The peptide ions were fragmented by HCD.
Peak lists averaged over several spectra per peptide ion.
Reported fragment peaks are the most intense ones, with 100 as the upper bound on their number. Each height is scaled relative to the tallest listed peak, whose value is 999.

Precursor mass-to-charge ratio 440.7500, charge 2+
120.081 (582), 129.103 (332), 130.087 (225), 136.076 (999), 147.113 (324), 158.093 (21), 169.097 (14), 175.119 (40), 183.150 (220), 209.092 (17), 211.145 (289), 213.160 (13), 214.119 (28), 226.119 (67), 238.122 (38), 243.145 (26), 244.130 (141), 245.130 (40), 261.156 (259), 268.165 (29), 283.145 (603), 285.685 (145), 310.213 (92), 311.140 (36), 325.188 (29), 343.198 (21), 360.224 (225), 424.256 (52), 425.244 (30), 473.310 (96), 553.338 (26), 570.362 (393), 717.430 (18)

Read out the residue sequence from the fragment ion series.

The 2+ precursor at m/z 440.7500 corresponds to a neutral mass of 879.485 Da.

Reading from the C-terminal end, the y series starts at water plus a proton (19.018):
y1 147.113: +128.095 = K
y2 261.156: +114.043 = N
y3 360.224: +99.068 = V
y4 473.310: +113.086 = L/I
y5 570.362: +97.052 = P
y6 717.430: +147.068 = F
Gap from the last y ion to MH+: 163.06 = Y

So the match is YFPLVNK, and its mass works out to 879.485 Da. Note that the steps do not separate L from I.

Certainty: confident, 99%
Marked peaks: 120.081 [immonium F]; 129.103 [y1-H2O]; 130.087 [y1-NH3]; 136.076 [immonium Y]; 147.113 [y1]; 183.150 [int. PL-CO]; 211.145 [int. PL]; 213.160 [int. LV]; 214.119 [int. VN]; 243.145 [y2-H2O]; 244.130 [y2-NH3]; 245.130 [int. FP]; 261.156 [y2]; 283.145 [a2]; 285.685 [y5^2]; 310.213 [int. PLV]; 311.140 [b2]; 343.198 [y3-NH3]; 360.224 [y3]; 424.256 [int. PLVN]; 473.310 [y4]; 553.338 [y5-NH3]; 570.362 [y5]; 717.430 [y6]